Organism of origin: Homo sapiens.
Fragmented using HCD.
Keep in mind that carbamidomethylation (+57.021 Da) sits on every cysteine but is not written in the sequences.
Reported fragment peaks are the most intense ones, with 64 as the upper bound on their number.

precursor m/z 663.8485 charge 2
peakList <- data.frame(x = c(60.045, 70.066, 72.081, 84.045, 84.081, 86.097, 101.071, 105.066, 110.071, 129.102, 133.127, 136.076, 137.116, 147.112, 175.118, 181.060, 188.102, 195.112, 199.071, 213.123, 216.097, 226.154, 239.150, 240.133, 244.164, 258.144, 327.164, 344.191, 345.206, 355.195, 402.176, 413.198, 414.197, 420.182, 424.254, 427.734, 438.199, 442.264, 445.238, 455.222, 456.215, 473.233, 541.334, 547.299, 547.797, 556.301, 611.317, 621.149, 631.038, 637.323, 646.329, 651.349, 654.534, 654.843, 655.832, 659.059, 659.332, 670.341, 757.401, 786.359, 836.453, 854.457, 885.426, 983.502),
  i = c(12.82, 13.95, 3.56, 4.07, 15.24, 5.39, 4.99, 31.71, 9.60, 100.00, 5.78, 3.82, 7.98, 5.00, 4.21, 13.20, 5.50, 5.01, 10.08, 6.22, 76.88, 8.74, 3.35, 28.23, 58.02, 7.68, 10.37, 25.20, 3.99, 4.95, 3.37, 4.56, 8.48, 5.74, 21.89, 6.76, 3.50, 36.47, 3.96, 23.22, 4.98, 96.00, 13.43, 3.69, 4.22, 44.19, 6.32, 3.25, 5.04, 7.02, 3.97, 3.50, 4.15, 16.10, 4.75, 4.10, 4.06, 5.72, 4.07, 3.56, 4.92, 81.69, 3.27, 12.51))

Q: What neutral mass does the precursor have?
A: A neutral mass of 1325.682 Da follows from (m/z − 1.00728) × 2.

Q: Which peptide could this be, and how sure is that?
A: SQKEPSEVPTPK
Confidence in the match: very strong, 99%
Next best: none

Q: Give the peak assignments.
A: y1-H2O at 129.102 | b4 at 473.233 | y8 at 854.457 | b2 at 216.097 | y2 at 244.164 | y10++ at 556.301 | y4 at 442.264 | int(KE-H2O) at 240.133 | b3 at 344.191 | b4-H2O at 455.222 | y4-H2O at 424.254 | p-H2O++ at 654.843 | K-NH3 immonium at 84.081 | P immonium at 70.066 | y5 at 541.334 | a1 at 60.045 | y9 at 983.502 | b3-NH3 at 327.164 | b2-NH3 at 199.071 | y2-H2O at 226.154 | int(KE) at 258.144 | y8++ at 427.734 | a2 at 188.102 | y1 at 147.112 | Q immonium at 101.071 | int(KEP) at 355.195 | y8-H2O at 836.453 | int(PSEV) at 413.198 | y10-H2O++ M+1 at 547.797 | E-H2O immonium at 84.045 | y7 at 757.401 | a4 at 445.238 | y10-H2O++ at 547.299 | V immonium at 72.081 | b7 at 786.359 | b8 at 885.426

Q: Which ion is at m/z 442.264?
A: That peak, m/z 442.264, is y4: the last 4 residues (PTPK), charge 1+.

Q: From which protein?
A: High mobility group protein HMG-I/HMG-Y (HMGA1, P17096), residues 44 to 55.

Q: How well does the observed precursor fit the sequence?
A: The error is -0.2 ppm, given a calculated m/z of 663.8486.